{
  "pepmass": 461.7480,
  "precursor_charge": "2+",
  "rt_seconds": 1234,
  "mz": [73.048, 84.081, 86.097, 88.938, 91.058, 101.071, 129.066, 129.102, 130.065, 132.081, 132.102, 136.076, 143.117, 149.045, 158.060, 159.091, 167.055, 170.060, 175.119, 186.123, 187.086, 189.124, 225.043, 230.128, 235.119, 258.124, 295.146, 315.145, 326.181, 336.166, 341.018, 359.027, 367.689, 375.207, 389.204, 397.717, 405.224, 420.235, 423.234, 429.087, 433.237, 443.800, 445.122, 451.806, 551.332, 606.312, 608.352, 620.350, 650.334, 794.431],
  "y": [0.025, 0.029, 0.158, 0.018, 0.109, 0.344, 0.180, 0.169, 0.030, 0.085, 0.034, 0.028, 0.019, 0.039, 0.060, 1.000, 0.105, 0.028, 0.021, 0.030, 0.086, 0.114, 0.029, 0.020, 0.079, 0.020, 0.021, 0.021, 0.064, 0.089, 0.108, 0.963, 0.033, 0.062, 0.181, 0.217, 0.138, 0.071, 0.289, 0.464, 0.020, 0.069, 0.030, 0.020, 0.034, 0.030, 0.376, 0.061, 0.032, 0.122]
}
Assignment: GAWGKPHGL 99%
Chemical formula: C43H63N13O10; Monoisotopic mass: 921.4821 Da; Intensity explained: 56%; Cleavages seen: 8 of 8; From protein: Large ribosomal subunit protein uL16 (RPL10, P41805); Residues the ladder does not order: none
Fragment annotation: 132.102 -> y1; 189.124 -> y2; 326.181 -> y3; 423.234 -> y4; 551.332 -> y5; 608.352 -> y6; 794.431 -> y7; 397.717 -> y7++; 433.237 -> y8++; 129.066 -> b2; 315.145 -> b3; 367.689 -> b7++; 405.224 -> y4-H2O; 389.204 -> y7-NH3++; 101.071 -> a2; 186.123 -> internal-GK; 230.128 -> internal-AW-CO; 235.119 -> internal-PH; 258.124 -> internal-AW; 420.235 -> internal-GKPH; 84.081 -> immonium K-NH3; 86.097 -> immonium L/I; 159.091 -> immonium W

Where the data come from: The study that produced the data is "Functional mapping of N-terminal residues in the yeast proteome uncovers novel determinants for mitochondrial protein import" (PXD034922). Sample source (organism): Saccharomyces cerevisiae. Sample conditions: strain: BY4741; material: cells; genotype: ARD1-protein A tagged; treatment: bait Ard1p (NatA); extract: IgG affinity purification of translating ribosomes (sel-TRAP). The sample was digested using trypsin. Run on Q Exactive, fragmented with HCD.